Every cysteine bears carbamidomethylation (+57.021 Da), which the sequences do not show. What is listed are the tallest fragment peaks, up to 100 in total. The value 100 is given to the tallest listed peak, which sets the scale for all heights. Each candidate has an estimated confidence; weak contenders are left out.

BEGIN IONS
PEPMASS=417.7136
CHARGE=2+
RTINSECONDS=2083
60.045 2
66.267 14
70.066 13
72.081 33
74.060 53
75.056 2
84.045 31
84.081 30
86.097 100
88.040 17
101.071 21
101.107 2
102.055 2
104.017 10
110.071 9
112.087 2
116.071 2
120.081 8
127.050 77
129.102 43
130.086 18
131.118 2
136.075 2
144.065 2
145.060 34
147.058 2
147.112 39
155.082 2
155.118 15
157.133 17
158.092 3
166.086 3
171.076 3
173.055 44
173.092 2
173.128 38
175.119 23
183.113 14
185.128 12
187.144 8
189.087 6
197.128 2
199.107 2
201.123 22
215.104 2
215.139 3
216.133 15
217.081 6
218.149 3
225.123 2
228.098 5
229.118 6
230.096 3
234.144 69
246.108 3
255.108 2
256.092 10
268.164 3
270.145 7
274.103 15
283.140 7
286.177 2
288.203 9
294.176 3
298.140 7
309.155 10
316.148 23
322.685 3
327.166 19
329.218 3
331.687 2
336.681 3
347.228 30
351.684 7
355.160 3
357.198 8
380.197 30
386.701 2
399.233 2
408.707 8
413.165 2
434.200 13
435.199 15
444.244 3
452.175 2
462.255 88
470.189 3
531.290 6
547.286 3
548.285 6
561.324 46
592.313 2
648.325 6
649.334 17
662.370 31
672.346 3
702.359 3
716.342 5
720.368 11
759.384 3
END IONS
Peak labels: 147.112 [y_1], 234.144 [y_2], 347.228 [y_3], 462.255 [y_4], 561.324 [y_5], 662.370 [y_6], 331.687 [y_6++], 173.055 [b_2], 274.103 [b_3], 129.102 [y_1-H2O], 130.086 [y_1-NH3], 216.133 [y_2-H2O], 329.218 [y_3-H2O], 444.244 [y_4-H2O], 322.685 [y_6-H2O++], 759.384 [y_7-H2O], 380.197 [y_7-H2O++], 256.092 [b_3-H2O], 355.160 [b_4-H2O], 470.189 [b_5-H2O], 145.060 [a_2], 246.108 [a_3], 408.707 [precursor-H2O++], 173.128 [int(TV-CO)], 183.113 [int(TV-H2O)], 189.087 [int(DT-CO)], 201.123 [int(TV)], 215.104 [int(VD)], 217.081 [int(DT)], 229.118 [int(DL)], 298.140 [int(DTV-H2O)], 316.148 [int(DTV)], 60.045 [immonium S], 72.081 [immonium V], 74.060 [immonium T], 84.081 [immonium K-NH3], 86.097 [immonium L/I], 88.040 [immonium D], 101.107 [immonium K]
Best match: GDTVDLSK
Posterior probability: 99%
Mods: none; Elemental formula: C34H59N9O15; Calculated monoisotopic mass: 833.4131 Da; Precursor error: -0.5 ppm; Share of listed intensity explained: 65%; Backbone bonds with an ion: 6 of 7; Taxon: Mus musculus; Observed mass: 833.413 Da
Further peaks fit a co-eluting peptide: IATIGSDR [z=2] - 175.119 [y_1], 185.128 [b_2], 286.177 [b_3], 434.200 [y_4], 547.286 [y_5], 648.325 [y_6]

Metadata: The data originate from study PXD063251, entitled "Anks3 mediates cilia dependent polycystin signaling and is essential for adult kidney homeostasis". Sample: Mus musculus. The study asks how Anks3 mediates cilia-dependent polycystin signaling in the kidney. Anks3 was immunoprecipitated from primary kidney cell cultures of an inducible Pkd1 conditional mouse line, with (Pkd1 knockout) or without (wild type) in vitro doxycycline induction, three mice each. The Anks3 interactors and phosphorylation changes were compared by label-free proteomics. Sample conditions: strain: Pkd1 flox/flox; Pax8rtTA; TetOCre; material: primary kidney cell culture; extract: anti-Anks3 immunoprecipitate, 75 kDa gel band. Digestion was done with trypsin. Run on Q Exactive Plus.